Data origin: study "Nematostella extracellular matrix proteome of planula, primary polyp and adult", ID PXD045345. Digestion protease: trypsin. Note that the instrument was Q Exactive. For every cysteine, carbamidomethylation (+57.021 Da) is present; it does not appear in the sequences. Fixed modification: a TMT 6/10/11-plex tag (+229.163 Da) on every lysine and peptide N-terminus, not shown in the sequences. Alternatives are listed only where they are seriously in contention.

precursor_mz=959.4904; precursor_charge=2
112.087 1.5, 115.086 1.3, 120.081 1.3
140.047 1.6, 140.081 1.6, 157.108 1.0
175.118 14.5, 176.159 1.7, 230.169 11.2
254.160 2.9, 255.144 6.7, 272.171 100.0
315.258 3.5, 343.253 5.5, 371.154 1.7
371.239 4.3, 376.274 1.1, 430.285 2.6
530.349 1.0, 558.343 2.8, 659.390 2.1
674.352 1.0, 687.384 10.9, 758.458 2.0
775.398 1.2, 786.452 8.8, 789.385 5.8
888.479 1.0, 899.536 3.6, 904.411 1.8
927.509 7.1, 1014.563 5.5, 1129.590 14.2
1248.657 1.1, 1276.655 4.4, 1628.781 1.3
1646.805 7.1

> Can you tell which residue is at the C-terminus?
Arginine, symbol R.

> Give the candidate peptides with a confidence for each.
LSQEVIDDFPASDPR
Estimated confidence: 0.99
Other contenders: none found

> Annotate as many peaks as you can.
m/z 112.087: immonium R-NH3
m/z 120.081: immonium F
m/z 157.108: y1-H2O
m/z 175.118: y1
m/z 230.169: cleaved tag
m/z 254.160: y2-H2O
m/z 255.144: y2-NH3
m/z 272.171: y2
m/z 315.258: a1
m/z 343.253: b1
m/z 371.154: internal-PASD
m/z 430.285: b2
m/z 530.349: a3
m/z 558.343: b3
m/z 659.390: a4
m/z 687.384: b4
m/z 758.458: a5
m/z 786.452: b5
m/z 789.385: y7
m/z 899.536: b6
m/z 904.411: y8
m/z 1014.563: b7
m/z 1129.590: b8
m/z 1248.657: a9
m/z 1276.655: b9
m/z 1628.781: b13-H2O
m/z 1646.805: b13

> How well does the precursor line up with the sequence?
Taking 959.4914 as the calculated m/z, the error equals -1.0 ppm.